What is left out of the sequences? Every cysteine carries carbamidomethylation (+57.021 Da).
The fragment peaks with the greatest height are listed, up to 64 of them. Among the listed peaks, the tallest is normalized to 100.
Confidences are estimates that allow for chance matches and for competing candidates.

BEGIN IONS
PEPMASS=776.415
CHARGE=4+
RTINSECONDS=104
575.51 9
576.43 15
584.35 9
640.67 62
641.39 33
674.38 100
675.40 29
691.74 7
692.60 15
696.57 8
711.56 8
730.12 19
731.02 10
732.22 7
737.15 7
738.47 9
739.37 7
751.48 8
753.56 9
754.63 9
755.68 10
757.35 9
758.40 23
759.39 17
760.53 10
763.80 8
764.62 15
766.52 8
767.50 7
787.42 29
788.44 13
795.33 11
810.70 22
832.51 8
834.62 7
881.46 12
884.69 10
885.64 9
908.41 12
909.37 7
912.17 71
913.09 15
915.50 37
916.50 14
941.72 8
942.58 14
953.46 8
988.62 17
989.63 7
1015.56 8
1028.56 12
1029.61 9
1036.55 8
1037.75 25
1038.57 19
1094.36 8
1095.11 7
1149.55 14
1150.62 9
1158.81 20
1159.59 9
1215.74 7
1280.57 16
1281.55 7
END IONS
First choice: VITDVHEASQAQ[Deamidated]PVADVVDVIQLPAFLAR (0.35); VITDVHEASQ[Deamidated]AQPVADVVDVIQLPAFLAR (0.25)
Positional isomers that this scan does not fully resolve.
Neutral mass: 3101.631 Da
Marked peaks for the leading candidate: 674.38 = y(6); 787.42 = y(7) +L; 915.50 = y(8) +Q; 1028.56 = y(9) +I; 912.17 = y(17)^2; 576.43 = b(11)^2; 1280.57 = b(12) +Q[Deamidated]; 640.67 = b(12)^2; 881.46 = b(17)^2; 988.62 = b(19)^2 +VD; 1158.81 = b(22)^2 +VIQ; 675.40 = y(6) 13C; 788.44 = y(7) 13C; 916.50 = y(8) 13C; 1029.61 = y(9) 13C; 1281.55 = b(12) 13C

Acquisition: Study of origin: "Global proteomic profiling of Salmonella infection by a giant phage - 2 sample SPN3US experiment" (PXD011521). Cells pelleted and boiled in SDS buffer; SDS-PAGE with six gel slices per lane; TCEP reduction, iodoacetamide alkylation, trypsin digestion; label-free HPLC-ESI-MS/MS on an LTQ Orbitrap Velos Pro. Cleavage enzyme: trypsin. The spectra were recorded on LTQ Orbitrap Velos. The fragment scans are low resolution (about ±0.5 m/z).